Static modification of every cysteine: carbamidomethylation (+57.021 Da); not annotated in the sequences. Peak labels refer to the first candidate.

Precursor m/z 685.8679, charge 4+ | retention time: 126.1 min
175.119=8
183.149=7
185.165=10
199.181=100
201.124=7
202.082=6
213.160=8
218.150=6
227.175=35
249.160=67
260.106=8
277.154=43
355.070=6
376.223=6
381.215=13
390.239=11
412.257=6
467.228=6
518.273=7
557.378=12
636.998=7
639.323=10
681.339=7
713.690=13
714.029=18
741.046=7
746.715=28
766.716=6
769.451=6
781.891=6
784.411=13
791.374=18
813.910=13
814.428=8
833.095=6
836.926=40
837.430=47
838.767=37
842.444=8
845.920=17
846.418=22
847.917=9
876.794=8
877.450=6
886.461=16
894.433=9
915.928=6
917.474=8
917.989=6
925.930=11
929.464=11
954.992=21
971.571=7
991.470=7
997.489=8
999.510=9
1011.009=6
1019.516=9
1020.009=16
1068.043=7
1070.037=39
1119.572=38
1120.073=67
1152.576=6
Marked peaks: 218.150: y2 | 381.215: y3 | 518.273: y4 | 681.339: y5 | 991.470: y7 | 836.926: y13²⁺ | 886.461: y14²⁺ | 954.992: y15²⁺ | 636.998: y15³⁺ | 1019.516: y16²⁺ | 1070.037: y17²⁺ | 713.690: y17³⁺ | 1119.572: y18²⁺ | 746.715: y18³⁺ | 784.411: y19³⁺ | 838.767: y20³⁺ | 227.175: b2 | 390.239: b3 | 201.124: y2-NH3 | 877.450: y14-H2O²⁺ | 1011.009: y16-NH3²⁺ | 199.181: a2 | 185.165: IV-CO internal | 213.160: IV internal | 249.160: IY-CO internal | 277.154: IY internal | 376.223: YIV internal | 467.228: VTEH internal | 714.029: y17³⁺+i | 837.430: y13²⁺+i | 1020.009: y16²⁺+i | 1120.073: y18²⁺+i
Proposed peptide: LIYIVTEHVPIRDTVYFYHYAK
Probability: 0.99
Modifications: none
Molecular formula: C133H194N30O33
Monoisotopic mass: 2739.4425 Da
Precursor mass error: +0.0 ppm
Share of listed intensity explained: 73%
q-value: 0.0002
Protein match: Succinyl-CoA ligase alpha subunit (sucD1, O67729)
Residues: 123-144
Measured neutral mass: 2739.442 Da
Residues the ladder does not order: P10-V15, Y16-F17, A21-K22

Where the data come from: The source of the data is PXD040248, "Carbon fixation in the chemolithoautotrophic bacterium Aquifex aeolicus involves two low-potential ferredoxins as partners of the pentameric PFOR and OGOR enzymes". Taxonomy: Aquifex aeolicus. Sample details: strain: VF5; material: cells; medium: SME mineral medium with H2/CO2 and thiosulfate; time: late exponential phase; extract: soluble fraction. Protease: trypsin. Run on Q Exactive, fragmented with HCD.